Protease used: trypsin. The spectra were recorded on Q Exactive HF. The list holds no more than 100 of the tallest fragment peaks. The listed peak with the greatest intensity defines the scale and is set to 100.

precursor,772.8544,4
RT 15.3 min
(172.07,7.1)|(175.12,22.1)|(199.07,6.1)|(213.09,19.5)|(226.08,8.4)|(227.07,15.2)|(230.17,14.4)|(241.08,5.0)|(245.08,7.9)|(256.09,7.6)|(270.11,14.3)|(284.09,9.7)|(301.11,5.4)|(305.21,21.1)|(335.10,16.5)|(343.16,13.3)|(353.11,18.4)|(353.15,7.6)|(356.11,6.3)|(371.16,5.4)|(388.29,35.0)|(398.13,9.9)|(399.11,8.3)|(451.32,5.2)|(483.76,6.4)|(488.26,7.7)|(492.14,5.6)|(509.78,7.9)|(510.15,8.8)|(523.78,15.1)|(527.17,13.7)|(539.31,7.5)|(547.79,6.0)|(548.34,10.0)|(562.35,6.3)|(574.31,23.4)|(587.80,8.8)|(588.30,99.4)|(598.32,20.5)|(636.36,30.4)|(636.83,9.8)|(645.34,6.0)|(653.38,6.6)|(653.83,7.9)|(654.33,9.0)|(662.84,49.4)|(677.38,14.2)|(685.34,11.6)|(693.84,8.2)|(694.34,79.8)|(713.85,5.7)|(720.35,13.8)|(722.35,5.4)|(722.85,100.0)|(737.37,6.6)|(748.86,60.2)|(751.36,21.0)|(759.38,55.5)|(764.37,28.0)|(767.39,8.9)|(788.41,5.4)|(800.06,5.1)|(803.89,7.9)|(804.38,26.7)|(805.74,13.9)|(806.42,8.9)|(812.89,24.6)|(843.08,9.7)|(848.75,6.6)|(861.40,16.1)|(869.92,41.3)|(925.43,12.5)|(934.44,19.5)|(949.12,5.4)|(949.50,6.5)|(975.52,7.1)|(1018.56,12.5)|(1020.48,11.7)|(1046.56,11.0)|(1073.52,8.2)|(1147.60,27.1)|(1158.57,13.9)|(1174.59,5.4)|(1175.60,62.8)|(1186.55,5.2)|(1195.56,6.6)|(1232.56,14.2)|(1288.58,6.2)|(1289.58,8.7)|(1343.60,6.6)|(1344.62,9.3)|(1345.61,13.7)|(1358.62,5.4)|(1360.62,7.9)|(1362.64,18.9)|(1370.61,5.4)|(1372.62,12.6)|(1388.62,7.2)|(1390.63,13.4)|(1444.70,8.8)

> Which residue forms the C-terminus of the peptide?
Arginine, symbol R.

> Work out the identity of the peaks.
m/z 748.86: y13^2
m/z 662.84: y11^2
m/z 869.92: y15^2
m/z 636.36: y5-NH3
m/z 804.38: y14-NH3^2
m/z 812.89: y14^2
m/z 175.12: y1
m/z 305.21: cleaved tag
m/z 598.32: y10^2
m/z 934.44: y16^2
m/z 861.40: y15-NH3^2
m/z 227.07: b2-H2O
m/z 677.38: int(EDK[TMTpro])
m/z 805.74: y18^3
m/z 720.35: y12^2
m/z 527.17: b5-H2O
m/z 925.43: y16-H2O^2
m/z 398.13: b4-H2O
m/z 284.09: b3-H2O
m/z 654.33: y11-H2O^2 M+1
m/z 806.42: int(EEDK[TMTpro])
m/z 767.39: y17^3
m/z 399.11: b4-NH3
m/z 803.89: y14-H2O^2
m/z 245.08: b2
m/z 653.83: y11-H2O^2
m/z 539.31: y4-NH3
m/z 653.38: y5
m/z 848.75: y19^3
m/z 949.50: y8-NH3
m/z 483.76: y8^2
m/z 547.79: y9^2
m/z 1370.61: b22-H2O^2
m/z 301.11: int(GNE)

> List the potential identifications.
EDGNEEDK[TMTpro]ENQGDETQGQQPPQRR, 0.99

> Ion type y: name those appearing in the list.
y1, y5, y8, y9, y10, y11, y12, y13, y14, y15, y16, y17, y18 and y19.

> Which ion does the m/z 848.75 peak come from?
The peak at m/z 848.75 is the ion y19^3, which here means the last 19 residues (EDKENQGDETQGQQPPQRR), charge 3+.

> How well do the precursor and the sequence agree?
Calculation gives m/z 772.8585, hence an error of -5.3 ppm.

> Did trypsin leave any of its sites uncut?
It contains 2, located after K8 and R23.